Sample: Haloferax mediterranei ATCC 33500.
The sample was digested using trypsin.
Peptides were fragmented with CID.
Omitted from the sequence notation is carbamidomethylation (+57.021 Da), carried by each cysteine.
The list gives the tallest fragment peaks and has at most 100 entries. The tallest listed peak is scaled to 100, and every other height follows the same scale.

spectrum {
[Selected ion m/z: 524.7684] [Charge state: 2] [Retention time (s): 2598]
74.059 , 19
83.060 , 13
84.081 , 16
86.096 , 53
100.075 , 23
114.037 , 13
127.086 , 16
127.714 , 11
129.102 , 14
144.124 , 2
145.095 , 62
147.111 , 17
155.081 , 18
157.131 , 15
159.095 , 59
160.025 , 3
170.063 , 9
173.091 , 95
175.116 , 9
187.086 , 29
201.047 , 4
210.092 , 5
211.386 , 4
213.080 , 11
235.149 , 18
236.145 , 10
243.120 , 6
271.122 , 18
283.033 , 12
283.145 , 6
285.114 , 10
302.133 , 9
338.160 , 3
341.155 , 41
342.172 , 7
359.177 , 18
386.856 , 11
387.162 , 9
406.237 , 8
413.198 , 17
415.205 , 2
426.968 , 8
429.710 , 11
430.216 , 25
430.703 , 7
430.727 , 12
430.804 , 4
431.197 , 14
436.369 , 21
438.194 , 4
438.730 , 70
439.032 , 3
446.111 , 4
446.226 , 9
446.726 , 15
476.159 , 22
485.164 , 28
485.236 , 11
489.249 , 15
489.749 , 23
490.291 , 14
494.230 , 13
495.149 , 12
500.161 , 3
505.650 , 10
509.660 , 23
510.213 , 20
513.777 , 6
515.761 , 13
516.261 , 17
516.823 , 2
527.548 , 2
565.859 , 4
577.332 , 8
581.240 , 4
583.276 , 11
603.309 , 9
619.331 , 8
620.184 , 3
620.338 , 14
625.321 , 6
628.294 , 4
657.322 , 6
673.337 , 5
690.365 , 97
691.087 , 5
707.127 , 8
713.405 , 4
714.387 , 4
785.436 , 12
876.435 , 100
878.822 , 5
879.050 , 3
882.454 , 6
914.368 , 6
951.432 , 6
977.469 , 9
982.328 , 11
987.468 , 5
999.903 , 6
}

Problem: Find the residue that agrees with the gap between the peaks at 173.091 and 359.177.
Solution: The residue mass of tryptophan (W) is 186.079, which matches the gap of 186.086.

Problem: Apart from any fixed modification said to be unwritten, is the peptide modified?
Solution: No modification to report.

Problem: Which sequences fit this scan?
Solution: ATWAETIEK (0.98)

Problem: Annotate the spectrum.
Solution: 74.06 imm. T; 84.08 imm. K-NH3; 86.10 imm. L/I; 129.10 y1-H2O; 145.10 a2; 147.11 y1; 155.08 b2-H2O; 159.10 imm. W; 173.09 b2; 302.13 AET internal; 341.16 b3-H2O; 359.18 b3; 430.22 b4; 438.73 y7++; 489.25 y8++; 490.29 y4; 515.76 prec-H2O++; 516.26 prec-NH3++; 619.33 y5; 673.34 y6-NH3; 690.37 y6; 876.44 y7

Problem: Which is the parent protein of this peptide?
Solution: Lactate permease (lctP, I3R5I2), residues 407 to 415; it is shared, with other genes numbering 1.

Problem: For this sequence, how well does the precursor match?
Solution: The calculated value is m/z 524.7691, and the resulting error is -1.4 ppm.